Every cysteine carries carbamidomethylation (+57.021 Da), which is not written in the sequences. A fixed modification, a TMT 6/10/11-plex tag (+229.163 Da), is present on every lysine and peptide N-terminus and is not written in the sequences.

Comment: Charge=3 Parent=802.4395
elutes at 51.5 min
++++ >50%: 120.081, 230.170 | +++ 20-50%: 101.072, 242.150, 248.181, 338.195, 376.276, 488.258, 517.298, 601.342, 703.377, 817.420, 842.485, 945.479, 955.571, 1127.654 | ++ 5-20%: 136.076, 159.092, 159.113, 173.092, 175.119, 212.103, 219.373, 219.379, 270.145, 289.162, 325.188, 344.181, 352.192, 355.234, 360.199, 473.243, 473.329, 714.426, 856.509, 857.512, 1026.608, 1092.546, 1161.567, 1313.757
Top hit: TWWNQFSVTALQLLQANR (confident, 99%)
Error: +4.7 ppm
Bond coverage: 15 of 17
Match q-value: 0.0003
Protein match: Synaptic vesicle membrane protein VAT-1 homolog (VAT1, Q99536)
Location: 304-321
Taxon: Homo sapiens
Precursor neutral mass: 2404.297 Da
Fragment assignments: {"175.119": "y1+", "289.162": "y2+", "360.199": "y3+", "488.258": "y4+", "601.342": "y5+", "714.426": "y6+", "842.485": "y7+", "955.571": "y8+", "1026.608": "y9+", "1127.654": "y10+", "1313.757": "y12+", "517.298": "b2+", "703.377": "b3+", "817.420": "b4+", "945.479": "b5+", "1092.546": "b6+", "1161.567": "b7-H2O+", "173.092": "TA internal", "242.150": "LQ internal", "355.234": "LQL internal", "101.072": "imm Q", "120.081": "imm F", "159.092": "imm W", "230.170": "cleaved tag"}

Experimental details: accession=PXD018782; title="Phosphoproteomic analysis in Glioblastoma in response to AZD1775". The sample comes from Homo sapiens. Proteolysis was carried out with trypsin. Tandem mass spectra were obtained by HCD.